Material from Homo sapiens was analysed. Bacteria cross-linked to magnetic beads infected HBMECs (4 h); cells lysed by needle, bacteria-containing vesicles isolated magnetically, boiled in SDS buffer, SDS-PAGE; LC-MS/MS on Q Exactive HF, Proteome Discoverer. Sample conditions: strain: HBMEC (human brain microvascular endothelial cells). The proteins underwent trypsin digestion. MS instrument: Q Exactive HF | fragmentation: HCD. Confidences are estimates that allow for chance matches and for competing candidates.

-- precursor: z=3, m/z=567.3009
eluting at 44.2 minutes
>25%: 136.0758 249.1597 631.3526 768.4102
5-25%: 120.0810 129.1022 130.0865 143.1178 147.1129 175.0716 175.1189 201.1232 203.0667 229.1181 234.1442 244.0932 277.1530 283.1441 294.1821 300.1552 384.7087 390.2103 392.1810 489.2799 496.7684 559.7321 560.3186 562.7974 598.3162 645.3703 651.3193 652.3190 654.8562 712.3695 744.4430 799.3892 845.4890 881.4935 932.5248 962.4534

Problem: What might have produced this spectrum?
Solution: LYDLADQLHAAVGASR (secure, 99%)

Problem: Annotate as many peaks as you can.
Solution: y1+ (175.1189), y4+ (390.2103), y5+ (489.2799), y6+ (560.3186), y7+ (631.3526), y8+ (768.4102), y8++ (384.7087), y9+ (881.4935), y11++ (562.7974), y12++ (598.3162), y13++ (654.8562), y14++ (712.3695), b2+ (277.1530), b3+ (392.1810), y10-NH3++ (496.7684), a2+ (249.1597), internal-DL-CO (201.1232), internal-DL (229.1181), internal-DQ (244.0932), internal-DLA (300.1552), Y immonium (136.0758)